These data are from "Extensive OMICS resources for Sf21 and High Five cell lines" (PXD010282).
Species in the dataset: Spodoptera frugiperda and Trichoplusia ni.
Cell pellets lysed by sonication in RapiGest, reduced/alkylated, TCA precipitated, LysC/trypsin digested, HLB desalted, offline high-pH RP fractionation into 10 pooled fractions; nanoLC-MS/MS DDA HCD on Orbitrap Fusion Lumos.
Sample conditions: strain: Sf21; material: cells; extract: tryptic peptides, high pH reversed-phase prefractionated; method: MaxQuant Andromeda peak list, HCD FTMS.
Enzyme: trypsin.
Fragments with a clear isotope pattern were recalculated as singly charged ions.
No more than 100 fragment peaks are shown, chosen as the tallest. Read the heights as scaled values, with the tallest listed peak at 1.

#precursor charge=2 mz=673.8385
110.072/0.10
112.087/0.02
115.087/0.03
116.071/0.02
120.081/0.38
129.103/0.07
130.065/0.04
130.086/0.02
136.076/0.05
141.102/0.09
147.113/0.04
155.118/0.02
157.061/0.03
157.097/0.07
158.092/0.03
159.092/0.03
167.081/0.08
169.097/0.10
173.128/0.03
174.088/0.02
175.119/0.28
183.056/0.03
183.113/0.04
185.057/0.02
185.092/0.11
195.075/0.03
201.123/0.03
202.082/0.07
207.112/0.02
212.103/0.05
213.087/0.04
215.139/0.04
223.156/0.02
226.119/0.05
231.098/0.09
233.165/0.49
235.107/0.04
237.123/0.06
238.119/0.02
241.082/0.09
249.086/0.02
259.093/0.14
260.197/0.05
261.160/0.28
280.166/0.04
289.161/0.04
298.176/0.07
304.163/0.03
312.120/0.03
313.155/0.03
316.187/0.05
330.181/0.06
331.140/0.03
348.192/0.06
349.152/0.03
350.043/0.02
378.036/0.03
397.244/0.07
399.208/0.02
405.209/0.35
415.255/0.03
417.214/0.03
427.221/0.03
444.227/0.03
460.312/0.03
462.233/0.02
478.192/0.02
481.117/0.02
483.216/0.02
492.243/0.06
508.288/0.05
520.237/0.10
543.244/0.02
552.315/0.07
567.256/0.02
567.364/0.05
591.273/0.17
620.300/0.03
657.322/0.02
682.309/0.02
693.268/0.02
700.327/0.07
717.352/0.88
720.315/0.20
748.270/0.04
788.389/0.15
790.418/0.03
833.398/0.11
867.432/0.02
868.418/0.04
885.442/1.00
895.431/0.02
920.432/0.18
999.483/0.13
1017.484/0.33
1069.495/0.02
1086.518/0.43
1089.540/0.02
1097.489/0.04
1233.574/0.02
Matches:
  IFSNPAPQSTER - high
Modified residues: none
Monoisotopic mass: 1345.6626 Da
Backbone bonds with an ion: 11 of 11
Residues whose order the peaks leave open: none
Fragment ions: imm. R-NH3 at 112.087, imm. F at 120.081, int(PA-CO) at 141.102, y1-NH3 at 158.092, int(PA) at 169.097, int(SN-CO) at 174.088, y1 at 175.119, int(SN) at 202.082, int(FS-CO) at 207.112, int(NP) at 212.103, int(TE-H2O) at 213.087, int(PQ) at 226.119, int(TE) at 231.098, a2 at 233.165, int(FS) at 235.107, b2 at 261.160, y2 at 304.163, b3-H2O at 330.181, int(FSN-H2O) at 331.140, b3 at 348.192, int(FSN) at 349.152, y3 at 405.209, b4-H2O at 444.227, b4 at 462.233, y4 at 492.243, int(PQSTE) at 543.244, y5 at 620.300, y6-NH3 at 700.327, y6 at 717.352, y7 at 788.389, y8-H2O at 867.432, y8-NH3 at 868.418, y8 at 885.442, y9 at 999.483, y10-NH3 at 1069.495, y10 at 1086.518, y11 at 1233.574